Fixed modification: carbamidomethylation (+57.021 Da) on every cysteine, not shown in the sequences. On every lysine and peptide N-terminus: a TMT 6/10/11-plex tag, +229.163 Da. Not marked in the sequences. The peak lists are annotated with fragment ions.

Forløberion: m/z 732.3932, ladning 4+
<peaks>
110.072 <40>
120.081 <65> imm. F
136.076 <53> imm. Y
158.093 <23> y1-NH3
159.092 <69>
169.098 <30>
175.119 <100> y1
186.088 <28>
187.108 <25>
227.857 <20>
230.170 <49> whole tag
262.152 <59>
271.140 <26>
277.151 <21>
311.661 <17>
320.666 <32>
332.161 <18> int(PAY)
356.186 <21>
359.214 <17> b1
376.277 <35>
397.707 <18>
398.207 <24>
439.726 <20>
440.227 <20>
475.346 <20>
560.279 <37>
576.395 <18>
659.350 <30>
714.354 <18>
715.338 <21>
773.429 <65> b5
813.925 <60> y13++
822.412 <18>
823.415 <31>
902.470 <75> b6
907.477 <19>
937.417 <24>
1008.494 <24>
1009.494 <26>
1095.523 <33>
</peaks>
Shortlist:
1. EVSIDEVLSVPAYLLFYDRGQQR (low)
Measured neutral mass: 2925.544 Da

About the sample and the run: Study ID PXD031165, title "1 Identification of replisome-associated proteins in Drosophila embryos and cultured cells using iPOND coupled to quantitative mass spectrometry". The sample originates from Drosophila melanogaster. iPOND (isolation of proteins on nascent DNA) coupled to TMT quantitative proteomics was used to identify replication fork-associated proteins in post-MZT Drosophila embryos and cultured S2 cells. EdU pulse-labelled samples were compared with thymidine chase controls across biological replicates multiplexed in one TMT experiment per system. The sample: extract: iPOND streptavidin pull-down of EdU-labelled nascent chromatin; multiplexed conditions: EdU pulse and thymidine chase replicates. Enzyme used for proteolysis: trypsin. The data were collected using HCD fragmentation.